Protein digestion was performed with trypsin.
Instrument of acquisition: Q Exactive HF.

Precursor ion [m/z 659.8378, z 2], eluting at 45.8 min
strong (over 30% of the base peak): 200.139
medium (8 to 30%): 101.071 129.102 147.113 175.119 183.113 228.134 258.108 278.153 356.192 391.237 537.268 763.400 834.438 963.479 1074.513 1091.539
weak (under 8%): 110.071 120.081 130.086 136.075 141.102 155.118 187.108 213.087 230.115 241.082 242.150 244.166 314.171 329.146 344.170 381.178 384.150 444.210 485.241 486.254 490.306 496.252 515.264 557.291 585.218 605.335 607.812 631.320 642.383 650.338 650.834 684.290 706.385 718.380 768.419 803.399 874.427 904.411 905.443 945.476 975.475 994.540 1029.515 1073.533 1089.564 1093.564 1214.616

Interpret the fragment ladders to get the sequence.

Precursor neutral mass is 1317.661 Da (m/z 659.8378, charge state 2+).

The y series is read from the C-terminus and starts from water plus a proton (19.018):
y1 147.113: +128.095 = K
y2 278.153: +131.040 = M
y3 391.237: +113.084 = L/I
y4 490.306: +99.069 = V
y5 605.335: +115.029 = D
y6 706.385: +101.050 = T
y7 763.400: +57.015 = G
y8 834.438: +71.038 = A
y9 963.479: +129.041 = E
y10 1091.539: +128.060 = Q
Gap between the last y ion and the whole peptide (MH+): 227.13 = possibly A + R, or L/I + N, or Q + V (order not shown)

From the N-terminus, the b series, with one proton (1.007) as its origin:
b2 228.134: +227.127 = possibly A + R, or L/I + N, or Q + V (order not shown)
b3 356.192: +128.058 = Q
b4 485.241: +129.049 = E

These singly charged ions give only part of the sequence: (227.127 Da)QEAGTDVLMK. L stands for leucine or isoleucine, which have the same mass.

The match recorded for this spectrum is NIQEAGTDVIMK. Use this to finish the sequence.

NI accounts for the 227.127 gap (calc. 227.127).
Calculated mass 1317.660 Da; observed 1317.661 Da.

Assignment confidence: confident
Ion assignments:
- imm. Q, 101.071
- y1-H2O, 129.102
- y1-NH3, 130.086
- y1, 147.113
- a2, 200.139
- b2, 228.134
- internal AGT, 230.115
- internal IQ, 242.150
- internal QE, 258.108
- y2, 278.153
- internal QEA, 329.146
- b3, 356.192
- y3, 391.237
- b4, 485.241
- y4, 490.306
- y10-H2O²⁺, 537.268
- y5, 605.335
- precursor-H2O²⁺, 650.834
- y6, 706.385
- y7, 763.400
- y8, 834.438
- y9-H2O, 945.476
- y9, 963.479
- y10-H2O, 1073.533
- y10-NH3, 1074.513
- y10, 1091.539